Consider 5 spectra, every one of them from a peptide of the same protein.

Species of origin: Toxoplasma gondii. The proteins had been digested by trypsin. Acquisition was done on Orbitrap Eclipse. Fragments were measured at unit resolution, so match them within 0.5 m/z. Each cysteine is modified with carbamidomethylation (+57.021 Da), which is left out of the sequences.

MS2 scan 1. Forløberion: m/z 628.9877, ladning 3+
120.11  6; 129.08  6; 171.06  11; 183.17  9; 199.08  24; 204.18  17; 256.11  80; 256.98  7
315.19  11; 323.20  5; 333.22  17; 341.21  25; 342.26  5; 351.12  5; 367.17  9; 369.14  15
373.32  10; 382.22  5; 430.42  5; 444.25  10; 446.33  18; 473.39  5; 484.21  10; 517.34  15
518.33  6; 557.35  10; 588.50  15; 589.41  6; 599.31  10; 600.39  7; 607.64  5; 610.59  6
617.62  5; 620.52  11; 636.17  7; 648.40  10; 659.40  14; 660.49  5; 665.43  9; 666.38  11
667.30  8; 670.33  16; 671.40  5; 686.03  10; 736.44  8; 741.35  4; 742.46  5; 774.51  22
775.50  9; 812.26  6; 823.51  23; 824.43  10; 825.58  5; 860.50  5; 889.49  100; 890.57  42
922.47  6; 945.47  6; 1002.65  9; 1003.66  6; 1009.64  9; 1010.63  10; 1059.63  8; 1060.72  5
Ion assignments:
129.08: y1-H2O
333.22: y6++
367.17: b4
382.22: b8++
446.33: b5-H2O
473.39: b10-H2O++
648.40: b7-H2O or y6-NH3
665.43: y6
666.38: b7
736.44: y7
823.51: y8
824.43: y8 13C
922.47: y9
945.47: b10-H2O
1009.64: y10
Candidate sequences: {"SAHAPTTPLSVSACLSSAK": "very high, 99%"}

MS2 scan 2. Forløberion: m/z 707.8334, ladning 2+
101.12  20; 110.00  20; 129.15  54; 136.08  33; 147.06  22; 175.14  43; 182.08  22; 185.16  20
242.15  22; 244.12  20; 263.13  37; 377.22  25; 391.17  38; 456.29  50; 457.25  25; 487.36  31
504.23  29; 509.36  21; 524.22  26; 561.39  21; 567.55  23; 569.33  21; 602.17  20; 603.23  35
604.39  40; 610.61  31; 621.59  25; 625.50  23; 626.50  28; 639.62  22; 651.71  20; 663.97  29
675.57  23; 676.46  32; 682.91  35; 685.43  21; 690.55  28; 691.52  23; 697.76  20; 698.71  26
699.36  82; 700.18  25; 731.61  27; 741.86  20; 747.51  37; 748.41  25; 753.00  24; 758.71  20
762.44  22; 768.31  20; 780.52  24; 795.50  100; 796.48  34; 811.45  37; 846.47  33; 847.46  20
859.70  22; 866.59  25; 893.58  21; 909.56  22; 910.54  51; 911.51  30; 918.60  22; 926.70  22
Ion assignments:
101.12: a1
175.14: y1
244.12: b2
391.17: b3
456.29: y4
569.33: y5
602.17: b5-H2O
603.23: b5-NH3
795.50: y7
796.48: y7 13C
846.47: b7
847.46: b7 13C
910.54: y8
911.51: y8 13C
Candidate sequences: {"QDFNDPELPPSR": "very high, 99%"}

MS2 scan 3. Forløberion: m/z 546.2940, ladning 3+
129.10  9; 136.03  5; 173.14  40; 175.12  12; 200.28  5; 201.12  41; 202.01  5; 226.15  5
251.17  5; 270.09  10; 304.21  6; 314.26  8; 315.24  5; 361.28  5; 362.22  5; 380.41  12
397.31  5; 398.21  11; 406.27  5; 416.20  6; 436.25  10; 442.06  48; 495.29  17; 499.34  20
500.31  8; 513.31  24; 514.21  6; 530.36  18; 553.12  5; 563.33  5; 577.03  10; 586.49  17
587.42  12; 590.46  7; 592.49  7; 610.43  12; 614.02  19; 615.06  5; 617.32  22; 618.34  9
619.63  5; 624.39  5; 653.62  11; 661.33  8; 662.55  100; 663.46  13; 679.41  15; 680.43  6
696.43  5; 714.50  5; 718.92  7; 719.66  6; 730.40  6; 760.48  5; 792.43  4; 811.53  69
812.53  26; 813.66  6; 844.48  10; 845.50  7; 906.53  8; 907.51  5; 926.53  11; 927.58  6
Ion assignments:
173.14: a2
175.12: y1
201.12: b2
314.26: b3
397.31: y7-H2O++
406.27: y7++
442.06: y12+++
499.34: y4
500.31: y4 13C
586.49: y5
614.02: y11++
653.62: y12-H2O++
662.55: y12++
696.43: y6-H2O
714.50: y6
718.92: y13++
811.53: y7
812.53: y7 13C
906.53: b9-NH3
907.51: b9-NH3 13C
926.53: y8
927.58: y8 13C
Candidate sequences: {"SLLPGDKDPQSPLNR": "very high, 99%"}

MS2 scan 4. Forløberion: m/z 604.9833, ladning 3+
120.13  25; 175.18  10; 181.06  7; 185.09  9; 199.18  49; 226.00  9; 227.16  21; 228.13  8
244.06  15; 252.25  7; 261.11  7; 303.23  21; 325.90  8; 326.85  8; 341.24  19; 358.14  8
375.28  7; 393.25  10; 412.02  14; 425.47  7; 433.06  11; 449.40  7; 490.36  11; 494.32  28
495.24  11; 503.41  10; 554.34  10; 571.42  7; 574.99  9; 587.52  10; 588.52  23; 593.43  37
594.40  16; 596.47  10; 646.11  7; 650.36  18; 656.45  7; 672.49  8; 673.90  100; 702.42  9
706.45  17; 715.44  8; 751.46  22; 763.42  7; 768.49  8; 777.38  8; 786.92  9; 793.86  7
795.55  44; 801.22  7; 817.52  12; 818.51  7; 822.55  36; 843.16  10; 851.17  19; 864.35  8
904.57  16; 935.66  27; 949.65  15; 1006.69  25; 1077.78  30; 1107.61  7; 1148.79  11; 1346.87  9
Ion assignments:
120.13: immonium F
175.18: y1
252.25: b4++
325.90: b5++
358.14: b3-NH3
393.25: y3
433.06: b7++
490.36: b8++
494.32: y4
495.24: y4 13C
503.41: b4
554.34: b9++
593.43: y5
594.40: y5 13C
650.36: b5
706.45: y6
763.42: b6
817.52: y7-NH3
818.51: y7-NH3 13C
843.16: y14++
864.35: b7
949.65: y8
1107.61: b9
Candidate sequences: {"KM[Oxidation]VQM[Oxidation]LTDQIVTAFR": "very high, 99%"}

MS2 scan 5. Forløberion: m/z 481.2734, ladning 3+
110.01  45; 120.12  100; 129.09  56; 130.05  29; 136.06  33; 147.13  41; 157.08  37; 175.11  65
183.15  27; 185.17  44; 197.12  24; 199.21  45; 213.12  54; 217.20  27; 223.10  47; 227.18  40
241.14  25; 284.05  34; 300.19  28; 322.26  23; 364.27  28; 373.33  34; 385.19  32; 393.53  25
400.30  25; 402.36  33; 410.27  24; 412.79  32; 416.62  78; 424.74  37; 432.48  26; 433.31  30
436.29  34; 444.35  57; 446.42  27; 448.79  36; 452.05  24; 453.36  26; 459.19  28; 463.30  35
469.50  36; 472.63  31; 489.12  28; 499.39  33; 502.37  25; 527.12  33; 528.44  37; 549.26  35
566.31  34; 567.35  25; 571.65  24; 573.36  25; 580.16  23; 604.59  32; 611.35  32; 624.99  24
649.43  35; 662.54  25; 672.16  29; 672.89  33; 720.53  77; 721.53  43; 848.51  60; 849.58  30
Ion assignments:
110.01: immonium H
120.12: immonium F
129.09: y1-H2O
147.13: y1
199.21: a2
227.18: b2
364.27: b3
373.33: y3
444.35: y4
573.36: y5
Candidate sequences: {"LLHFPSSSEALLK": "very high, 98%"}

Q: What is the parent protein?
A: Uncharacterized protein (TGME49_234270, S8GEH3).